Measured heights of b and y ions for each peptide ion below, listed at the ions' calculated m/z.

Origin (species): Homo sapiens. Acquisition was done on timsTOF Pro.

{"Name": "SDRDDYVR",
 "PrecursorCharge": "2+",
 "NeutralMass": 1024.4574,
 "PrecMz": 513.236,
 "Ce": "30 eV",
 "mz": [359.167, 437.251, 474.194, 552.278, 589.221, 667.305, 752.285, 851.353],
 "height": [36, 35, 40, 63, 100, 60, 71, 77],
 "ion": ["b3", "y3", "b4", "y4", "b5", "y5", "b6", "b7"]}

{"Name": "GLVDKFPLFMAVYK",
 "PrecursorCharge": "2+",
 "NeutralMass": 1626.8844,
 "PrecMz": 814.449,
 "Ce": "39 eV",
 "mz": [310.176, 385.208, 409.245, 480.282, 513.303, 611.322, 660.372, 757.424, 758.391, 870.508, 871.475, 968.527, 1115.596, 1219.654, 1318.723, 1358.718],
 "height": [65, 87, 42, 84, 59, 93, 100, 37, 35, 37, 59, 49, 28, 31, 28, 22],
 "ion": ["y2", "b4", "y3", "y4", "b5", "y5", "b6", "b7", "y6", "b8", "y7", "y8", "y9", "b11", "b12", "y11"]}

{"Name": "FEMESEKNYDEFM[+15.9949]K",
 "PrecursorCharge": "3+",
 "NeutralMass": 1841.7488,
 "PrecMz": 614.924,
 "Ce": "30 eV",
 "mz": [441.217, 545.747, 570.259, 610.269, 653.785, 685.286, 718.306, 775.311, 783.826, 848.347, 848.349, 848.829, 881.371, 962.392, 995.414, 1090.487, 1219.530],
 "height": [78, 95, 20, 100, 98, 76, 91, 81, 57, 70, 57, 43, 62, 55, 88, 52, 59],
 "ion": ["y3", "y8^2+", "y4", "y9^2+", "y10^2+", "y5", "y11^2+", "b12^2+", "y12^2+", "y13^2+", "y6", "b13^2+", "b7", "y7", "b8", "y8", "y9"]}

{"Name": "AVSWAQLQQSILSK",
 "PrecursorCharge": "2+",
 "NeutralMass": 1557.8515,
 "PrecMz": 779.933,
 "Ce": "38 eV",
 "mz": [234.145, 515.261, 547.345, 643.320, 675.404, 756.404, 803.462, 916.546, 1012.521, 1044.605, 1099.553, 1115.642],
 "height": [100, 23, 55, 20, 50, 66, 13, 40, 33, 34, 21, 27],
 "ion": ["y2", "b5", "y5", "b6", "y6", "b7", "y7", "y8", "b9", "y9", "b10", "y10"]}

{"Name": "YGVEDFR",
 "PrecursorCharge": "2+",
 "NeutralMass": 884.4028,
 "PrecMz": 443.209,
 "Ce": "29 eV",
 "mz": [221.092, 322.187, 437.214, 566.257, 665.325, 722.347],
 "height": [15, 100, 14, 32, 58, 87],
 "ion": ["b2", "y2", "y3", "y4", "y5", "y6"]}

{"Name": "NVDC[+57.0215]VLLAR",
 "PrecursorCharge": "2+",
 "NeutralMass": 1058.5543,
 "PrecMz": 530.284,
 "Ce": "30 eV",
 "mz": [246.156, 359.240, 472.324, 571.393, 731.423, 814.413, 846.450, 945.519],
 "height": [43, 36, 34, 69, 23, 20, 100, 19],
 "ion": ["y2", "y3", "y4", "y5", "y6", "b7", "y7", "y8"]}

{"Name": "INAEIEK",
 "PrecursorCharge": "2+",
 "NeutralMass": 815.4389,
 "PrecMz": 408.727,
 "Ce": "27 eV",
 "mz": [276.155, 299.171, 389.239, 428.214, 518.282, 589.319, 703.362],
 "height": [49, 61, 94, 48, 55, 41, 100],
 "ion": ["y2", "b3", "y3", "b4", "y4", "y5", "y6"]}

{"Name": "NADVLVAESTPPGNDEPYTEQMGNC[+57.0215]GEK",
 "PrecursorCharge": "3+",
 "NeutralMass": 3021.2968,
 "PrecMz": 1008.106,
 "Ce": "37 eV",
 "mz": [301.114, 333.177, 400.183, 493.208, 513.267, 577.234, 607.250, 612.335, 664.272, 683.372, 707.292, 771.814, 795.312, 812.415, 829.327, 899.447, 923.371, 963.386, 1000.495, 1011.912, 1052.414, 1062.436, 1105.952, 1153.461, 1170.473, 1205.992, 1255.526, 1312.068, 1316.525, 1365.664, 1413.577, 1542.620, 1609.734],
 "height": [33, 24, 38, 27, 40, 41, 22, 57, 34, 26, 20, 22, 52, 21, 24, 16, 39, 23, 24, 100, 23, 9, 22, 26, 24, 31, 36, 23, 13, 16, 35, 22, 7],
 "ion": ["b3", "y3", "b4", "y4", "b5", "y10^2+", "y5", "b6", "y6", "b7", "y12^2+", "y13^2+", "y7", "b8", "y14^2+", "b9", "y8", "y17^2+", "b10", "y18^2+", "y9", "y19^2+", "y20^2+", "y10", "y21^2+", "y22^2+", "y23^2+", "y24^2+", "y11", "b14", "y12", "y13", "b16"]}

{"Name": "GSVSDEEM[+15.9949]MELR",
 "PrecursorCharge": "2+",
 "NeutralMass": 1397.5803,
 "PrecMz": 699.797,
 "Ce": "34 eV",
 "mz": [288.203, 417.246, 548.286, 695.321, 824.364, 953.407, 1068.434, 1155.466],
 "height": [64, 100, 57, 63, 29, 45, 26, 55],
 "ion": ["y2", "y3", "y4", "y5", "y6", "y7", "y8", "y9"]}

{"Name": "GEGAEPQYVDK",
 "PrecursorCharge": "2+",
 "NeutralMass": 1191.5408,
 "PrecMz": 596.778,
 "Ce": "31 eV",
 "mz": [444.173, 524.271, 652.330, 749.383, 878.425, 1006.484],
 "height": [57, 100, 44, 48, 17, 35],
 "ion": ["b5", "y4", "y5", "y6", "y7", "y9"]}

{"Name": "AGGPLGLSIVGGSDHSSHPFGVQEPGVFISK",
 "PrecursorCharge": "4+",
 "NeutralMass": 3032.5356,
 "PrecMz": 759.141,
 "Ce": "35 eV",
 "mz": [347.229, 396.224, 453.246, 566.330, 593.366, 653.362, 702.880, 703.357, 747.440, 766.446, 771.409, 865.514, 876.483, 926.971, 965.974, 1004.541, 1085.022, 1134.556, 1144.059, 1234.614, 1404.752],
 "height": [60, 100, 54, 67, 39, 58, 45, 22, 72, 31, 77, 21, 75, 81, 58, 15, 58, 54, 55, 94, 55],
 "ion": ["y3", "b5", "b6", "b7", "y5", "b8", "y13^2+", "b16^2+", "y7", "b9", "y14^2+", "b10", "y8", "y17^2+", "b21^2+", "y9", "y21^2+", "y22^2+", "b24^2+", "y24^2+", "y13"]}

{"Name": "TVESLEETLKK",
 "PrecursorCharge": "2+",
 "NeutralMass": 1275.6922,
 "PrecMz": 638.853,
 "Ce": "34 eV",
 "mz": [201.123, 330.166, 388.292, 417.198, 489.340, 530.282, 618.382, 659.325, 747.425, 860.509, 947.541, 1076.583, 1130.594, 1175.652],
 "height": [33, 34, 18, 58, 31, 12, 33, 28, 50, 60, 100, 94, 14, 34],
 "ion": ["b2", "b3", "y3", "b4", "y4", "b5", "y5", "b6", "y6", "y7", "y8", "y9", "b10", "y10"]}

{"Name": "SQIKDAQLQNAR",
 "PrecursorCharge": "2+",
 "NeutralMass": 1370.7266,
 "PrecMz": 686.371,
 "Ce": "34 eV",
 "mz": [360.199, 488.258, 572.304, 601.342, 643.341, 729.400, 771.400, 800.437, 915.464, 1043.559],
 "height": [48, 72, 100, 100, 59, 27, 70, 67, 33, 91],
 "ion": ["y3", "y4", "b5", "y5", "b6", "y6", "b7", "y7", "y8", "y9"]}